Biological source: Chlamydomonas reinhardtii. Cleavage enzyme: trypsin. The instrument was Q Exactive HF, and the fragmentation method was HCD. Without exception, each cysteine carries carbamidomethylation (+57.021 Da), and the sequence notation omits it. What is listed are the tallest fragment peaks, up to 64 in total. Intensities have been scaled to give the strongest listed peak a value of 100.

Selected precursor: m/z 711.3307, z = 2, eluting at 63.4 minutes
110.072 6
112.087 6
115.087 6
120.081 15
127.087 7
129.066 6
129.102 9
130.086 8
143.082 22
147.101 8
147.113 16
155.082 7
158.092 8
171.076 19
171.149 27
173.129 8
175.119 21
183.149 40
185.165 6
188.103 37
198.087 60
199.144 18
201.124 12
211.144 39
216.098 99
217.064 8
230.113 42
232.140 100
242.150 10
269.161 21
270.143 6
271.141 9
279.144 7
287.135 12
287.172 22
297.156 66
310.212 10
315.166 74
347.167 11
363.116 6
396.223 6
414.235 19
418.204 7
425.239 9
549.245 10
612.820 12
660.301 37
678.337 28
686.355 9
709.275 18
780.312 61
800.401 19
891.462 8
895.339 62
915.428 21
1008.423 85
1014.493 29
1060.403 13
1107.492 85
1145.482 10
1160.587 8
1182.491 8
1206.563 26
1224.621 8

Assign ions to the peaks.
y1 = 175.119; y2 = 232.140; y3 = 347.167; y4 = 418.204; y5 = 549.245; y6 = 709.275; y7 = 780.312; y8 = 895.339; y9 = 1008.423; y10 = 1107.492; y11 = 1206.563; b2 = 216.098; b3 = 315.166; b4 = 414.235; y1-NH3 = 158.092; b2-H2O = 198.087; b3-H2O = 297.156; b4-H2O = 396.223; a2 = 188.103; a3 = 287.172; internal VV-CO = 171.149; internal TV-CO = 173.129; internal VV = 199.144; internal TV = 201.124; internal ACM = 363.116; immonium R-NH3 = 112.087

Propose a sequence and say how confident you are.
NTVVLDACMADGR
Estimated probability: 0.99
Other possibilities: none close

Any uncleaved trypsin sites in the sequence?
No site was missed.

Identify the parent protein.
Dynein-1-alpha heavy chain, flagellar inner arm I1 complex (DHC1, Q9SMH3), residues 1654 to 1666; it is shared, with other genes numbering 1.

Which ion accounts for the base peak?
At m/z 232.140: y2, corresponding to the last 2 residues (GR), charge 1+.